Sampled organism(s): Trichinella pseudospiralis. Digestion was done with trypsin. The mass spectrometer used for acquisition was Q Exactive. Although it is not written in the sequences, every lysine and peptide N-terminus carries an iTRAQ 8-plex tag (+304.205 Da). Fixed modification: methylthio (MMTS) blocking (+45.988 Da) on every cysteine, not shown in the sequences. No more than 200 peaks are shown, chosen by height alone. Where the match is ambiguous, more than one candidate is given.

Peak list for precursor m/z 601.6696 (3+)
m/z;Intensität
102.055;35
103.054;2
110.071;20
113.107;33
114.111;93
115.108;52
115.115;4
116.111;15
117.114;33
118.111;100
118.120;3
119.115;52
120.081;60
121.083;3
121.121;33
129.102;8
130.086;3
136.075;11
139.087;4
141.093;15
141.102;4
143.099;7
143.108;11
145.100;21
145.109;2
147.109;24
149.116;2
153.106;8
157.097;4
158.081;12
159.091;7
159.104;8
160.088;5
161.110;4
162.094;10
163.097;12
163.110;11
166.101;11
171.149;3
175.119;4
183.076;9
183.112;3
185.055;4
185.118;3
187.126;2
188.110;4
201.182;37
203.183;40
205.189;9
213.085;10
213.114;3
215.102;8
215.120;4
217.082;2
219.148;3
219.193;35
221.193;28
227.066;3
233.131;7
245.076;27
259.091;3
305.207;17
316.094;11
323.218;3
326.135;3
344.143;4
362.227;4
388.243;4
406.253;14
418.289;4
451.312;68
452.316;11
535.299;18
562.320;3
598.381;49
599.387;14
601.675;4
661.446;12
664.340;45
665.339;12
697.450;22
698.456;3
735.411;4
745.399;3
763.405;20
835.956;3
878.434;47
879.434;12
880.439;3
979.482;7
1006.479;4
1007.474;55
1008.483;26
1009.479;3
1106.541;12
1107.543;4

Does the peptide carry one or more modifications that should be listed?
No, none.

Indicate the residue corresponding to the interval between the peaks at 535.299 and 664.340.
Between the peaks lies a gap of 129.041, matching glutamate (E), for which the residue mass is 129.043.

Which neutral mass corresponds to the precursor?
A neutral mass of 1801.987 Da follows from (m/z − 1.00728) × 3.

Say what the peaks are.
451.312: y1, 598.381: y2, 697.450: y3, 406.253: b1, 535.299: b2, 664.340: b3, 763.405: b4, 878.434: b5, 1007.474: b6, 1106.541: b7, 745.399: b4-H2O, 735.411: a4, 979.482: a6, 344.143: EVD internal, 102.055: Imm-E, 305.207: tag ion, 113.107: reporter ion, 114.111: reporter ion, 115.108: reporter ion, 115.115: reporter ion, 116.111: reporter ion, 117.114: reporter ion, 118.111: reporter ion, 118.120: reporter ion, 119.115: reporter ion, 121.121: reporter ion, 452.316: y1 iso1, 599.387: y2 iso1, 665.339: b3 iso1, 698.456: y3 iso1, 879.434: b5 iso1, 880.439: b5 iso2, 1008.483: b6 iso1, 1009.479: b6 iso2, 1107.543: b7 iso1

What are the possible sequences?
1. TEEVDEVVFK (0.99)

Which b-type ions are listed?
b1, b2, b3, b4, b5, b6 and b7.

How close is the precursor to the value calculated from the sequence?
The calculated m/z is 601.6714, so the error is -3.0 ppm.

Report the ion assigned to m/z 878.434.
m/z 878.434 represents b5, namely the first 5 residues (TEEVD), charge 1+.

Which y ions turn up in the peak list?
y1, y2 and y3.